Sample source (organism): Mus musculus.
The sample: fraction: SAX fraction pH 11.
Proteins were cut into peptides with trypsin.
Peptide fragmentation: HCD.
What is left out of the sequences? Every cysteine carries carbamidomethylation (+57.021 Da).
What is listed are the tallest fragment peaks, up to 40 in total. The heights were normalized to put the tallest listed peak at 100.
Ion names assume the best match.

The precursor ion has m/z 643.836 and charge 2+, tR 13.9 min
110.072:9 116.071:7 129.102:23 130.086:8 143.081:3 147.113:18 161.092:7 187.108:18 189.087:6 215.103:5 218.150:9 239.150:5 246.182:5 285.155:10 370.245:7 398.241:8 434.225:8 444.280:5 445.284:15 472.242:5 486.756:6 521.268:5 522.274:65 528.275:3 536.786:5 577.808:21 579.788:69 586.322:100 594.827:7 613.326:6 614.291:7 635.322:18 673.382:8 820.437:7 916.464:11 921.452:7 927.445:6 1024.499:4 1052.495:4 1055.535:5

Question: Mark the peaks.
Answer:
147.113 → y1+
218.150 → y2+
673.382 → y6+
916.464 → y8+
536.786 → y9++
586.322 → y10++
215.103 → b2+
614.291 → b5+
434.225 → b7++
129.102 → y1-H2O+
130.086 → y1-NH3+
1055.535 → y9-NH3+
528.275 → y9-NH3++
577.808 → y10-NH3++
921.452 → b8-NH3+
1052.495 → b9-NH3+
187.108 → a2+
635.322 → prec-NH3++

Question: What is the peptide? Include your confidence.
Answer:
1) DVRENPRAMAK (99%)

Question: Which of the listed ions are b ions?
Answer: b2, b5 and b7.

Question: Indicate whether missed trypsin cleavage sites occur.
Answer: 2, namely after R3 and R7.

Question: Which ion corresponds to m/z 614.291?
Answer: The ion b5+ accounts for m/z 614.291: the first 5 residues (DVREN), charge 1+.

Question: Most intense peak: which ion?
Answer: That peak, m/z 586.322, is y10++: the last 10 residues (VRENPRAMAK), charge 2+.